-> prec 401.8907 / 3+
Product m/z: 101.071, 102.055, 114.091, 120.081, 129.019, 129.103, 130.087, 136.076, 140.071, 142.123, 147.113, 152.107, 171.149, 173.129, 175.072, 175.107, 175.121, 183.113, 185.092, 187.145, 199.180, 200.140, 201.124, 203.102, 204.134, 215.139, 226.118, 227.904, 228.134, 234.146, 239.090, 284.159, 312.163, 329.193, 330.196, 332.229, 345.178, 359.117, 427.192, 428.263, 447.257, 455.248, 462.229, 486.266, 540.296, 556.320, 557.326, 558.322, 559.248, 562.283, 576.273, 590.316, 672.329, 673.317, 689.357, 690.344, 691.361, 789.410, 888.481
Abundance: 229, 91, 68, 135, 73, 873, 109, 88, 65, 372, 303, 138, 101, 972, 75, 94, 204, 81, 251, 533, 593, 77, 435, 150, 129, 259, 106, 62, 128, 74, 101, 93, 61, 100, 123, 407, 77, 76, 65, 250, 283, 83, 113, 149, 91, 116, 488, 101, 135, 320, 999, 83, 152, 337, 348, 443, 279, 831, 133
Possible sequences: {"LTTVVQDN(+0.98)KGK": "99%"}
Calculated monoisotopic mass: 1202.6507 Da
Precursor mass error: -0.3 ppm
Bond coverage: 9 of 10
Protein: Magnesium-transporting ATPase, P-type 1 (mgtA, Q180M0)
Protein's organism: Clostridioides difficile
Observed mass: 1202.650 Da
Order not shown by the fragments: L1-T2
Matched peaks: 129.103 = y1-H2O | 789.410 = y7 | 187.145 = a2 | 690.344 = y6 | 332.229 = y3 | 673.317 = y6-NH3 | 562.283 = y5 | 147.113 = y1 | 447.257 = y4 | 215.139 = b2 | 101.071 = immonium Q | 672.329 = y6-H2O | 486.266 = y9-H2O(2+) | 888.481 = y8 | 204.134 = y2 | 130.087 = y1-NH3

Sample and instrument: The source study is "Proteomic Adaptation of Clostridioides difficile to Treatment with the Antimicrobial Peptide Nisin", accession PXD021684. The sample was sourced from Clostridioides difficile 630. Sample details: strain: 630Δerm; genotype: wild type; material: cells; medium: brain heart infusion; treatment: none (control, before nisin); time: 0 min; extract: membrane fraction; method: Q Exactive, top10 DDA. Digestion of the proteins employed trypsin. Fragmentation by HCD.